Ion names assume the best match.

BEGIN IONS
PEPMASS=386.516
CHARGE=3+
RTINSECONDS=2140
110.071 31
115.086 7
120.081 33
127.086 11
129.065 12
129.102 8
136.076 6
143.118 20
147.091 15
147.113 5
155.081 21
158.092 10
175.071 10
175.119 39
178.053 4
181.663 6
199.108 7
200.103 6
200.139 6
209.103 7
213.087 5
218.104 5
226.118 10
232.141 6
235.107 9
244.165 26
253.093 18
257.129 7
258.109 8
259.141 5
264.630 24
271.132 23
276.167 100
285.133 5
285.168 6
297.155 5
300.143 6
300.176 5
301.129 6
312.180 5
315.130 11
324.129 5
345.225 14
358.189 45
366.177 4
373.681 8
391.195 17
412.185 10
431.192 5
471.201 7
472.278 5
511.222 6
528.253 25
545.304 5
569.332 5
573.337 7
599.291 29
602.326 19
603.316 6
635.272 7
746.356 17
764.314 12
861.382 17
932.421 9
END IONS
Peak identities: y1 175.119, y2 276.167, y3 391.195, y4 528.253, y4²⁺ 264.630, y5 599.291, y5²⁺ 300.143, y6 746.356, y6²⁺ 373.681, y7 861.382, y7²⁺ 431.192, y8 932.421, b2 155.081, b3 226.118, b4 297.155, b5 412.185, y1-NH3 158.092, y2-NH3 259.141, y4-NH3 511.222, a2 127.086, int(GA) 129.065, int(GAA) 200.103, int(AH) 209.103, int(HD) 253.093, int(AAD) 258.109, int(GAAD) 315.130, int(AHD) 324.129, int(DFAH) 471.201, Imm-H 110.071, Imm-F 120.081
Putative peptide: PGAADFAHDTR - 0.90
Modifications: none; Molecular formula: C49H72N16O17; Monoisotopic mass: 1156.5261 Da; Matched intensity: 61%; Bond coverage: 9 of 10; Observed mass: 1156.526 Da; Residues the ladder does not order: P1-G2

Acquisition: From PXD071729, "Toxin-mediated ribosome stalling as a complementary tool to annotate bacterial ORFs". Sampled organism(s): Mycobacterium tuberculosis H37Rv. The digest was prepared with trypsin. The mass spectrometer used for acquisition was Orbitrap Eclipse.